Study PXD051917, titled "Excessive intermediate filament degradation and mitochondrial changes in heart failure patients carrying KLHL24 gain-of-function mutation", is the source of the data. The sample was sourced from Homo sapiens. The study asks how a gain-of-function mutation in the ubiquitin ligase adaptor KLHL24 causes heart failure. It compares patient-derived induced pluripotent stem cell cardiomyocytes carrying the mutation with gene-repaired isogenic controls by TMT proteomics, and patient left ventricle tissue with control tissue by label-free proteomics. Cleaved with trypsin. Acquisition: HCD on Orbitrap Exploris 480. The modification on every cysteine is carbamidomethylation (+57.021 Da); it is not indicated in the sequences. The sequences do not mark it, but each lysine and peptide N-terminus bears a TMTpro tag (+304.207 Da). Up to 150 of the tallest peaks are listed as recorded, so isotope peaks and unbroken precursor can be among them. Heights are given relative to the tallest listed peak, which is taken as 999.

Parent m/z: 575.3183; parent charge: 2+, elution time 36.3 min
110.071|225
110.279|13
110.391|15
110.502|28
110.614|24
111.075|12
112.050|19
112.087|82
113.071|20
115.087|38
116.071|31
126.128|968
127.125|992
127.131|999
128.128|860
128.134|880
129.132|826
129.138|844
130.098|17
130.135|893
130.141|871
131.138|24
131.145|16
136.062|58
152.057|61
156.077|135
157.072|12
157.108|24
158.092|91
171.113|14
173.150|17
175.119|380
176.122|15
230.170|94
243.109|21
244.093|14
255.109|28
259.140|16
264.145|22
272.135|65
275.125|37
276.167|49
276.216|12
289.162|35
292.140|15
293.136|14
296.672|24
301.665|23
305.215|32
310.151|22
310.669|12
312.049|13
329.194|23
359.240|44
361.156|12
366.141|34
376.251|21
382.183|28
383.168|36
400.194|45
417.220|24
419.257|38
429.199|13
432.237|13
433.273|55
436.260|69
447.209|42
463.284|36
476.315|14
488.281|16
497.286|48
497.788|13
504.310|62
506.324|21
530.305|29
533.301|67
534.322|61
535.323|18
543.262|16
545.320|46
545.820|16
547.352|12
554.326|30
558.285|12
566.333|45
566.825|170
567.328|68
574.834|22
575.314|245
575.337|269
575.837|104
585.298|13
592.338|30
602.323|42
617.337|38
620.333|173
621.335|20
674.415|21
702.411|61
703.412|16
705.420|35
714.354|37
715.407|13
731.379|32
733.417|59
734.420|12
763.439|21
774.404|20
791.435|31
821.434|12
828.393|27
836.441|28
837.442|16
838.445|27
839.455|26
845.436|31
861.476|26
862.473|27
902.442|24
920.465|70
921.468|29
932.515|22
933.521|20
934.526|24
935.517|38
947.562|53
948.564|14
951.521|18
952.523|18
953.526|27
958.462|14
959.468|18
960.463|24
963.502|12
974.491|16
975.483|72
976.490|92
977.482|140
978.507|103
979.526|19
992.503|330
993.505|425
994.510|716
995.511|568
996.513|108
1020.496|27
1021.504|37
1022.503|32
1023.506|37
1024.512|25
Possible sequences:
#1 NNSIQNR 0.99
Modified residues: only the fixed ones
Elemental formula: C40[13C]7H81N15[15N]2O16
Theoretical neutral mass: 1148.6223 Da
Precursor error: -0.2 ppm
Intensity explained: 61%
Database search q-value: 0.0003
Protein: Syntaxin-16 (STX16, O14662)
Protein positions: 15-21
Protein's organism: Homo sapiens
Precursor neutral mass: 1148.622 Da
Stretches of unproven order: none
Assigned peaks: reporter ion 127.131, reporter ion 127.125, reporter ion 126.128, reporter ion 130.135, reporter ion 128.134, reporter ion 130.141, reporter ion 128.128, reporter ion 129.138, reporter ion 129.132, y1 175.119, prec²⁺ 575.314, b3 620.333, y1-NH3 158.092, imm R-NH3 112.087, b2 533.301, y2-NH3 272.135, b4 733.417, y3-NH3 400.194, b3-H2O 602.323, y5 617.337, b1 419.257, y6-NH3 714.354, y2 289.162, a4 705.420, y6 731.379, tag ion 305.215, a3 592.338, y4 530.305, b5 861.476, y3 417.220, y1-H2O 157.108, reporter ion 131.138, b3+i 621.335, reporter ion 131.145, y1+i 176.122, b4-H2O 715.407, b4+i 734.420
Probably mixed in: SRNEAIR (2+), giving y3 359.240, y4 488.281, b4 791.435, b5 862.473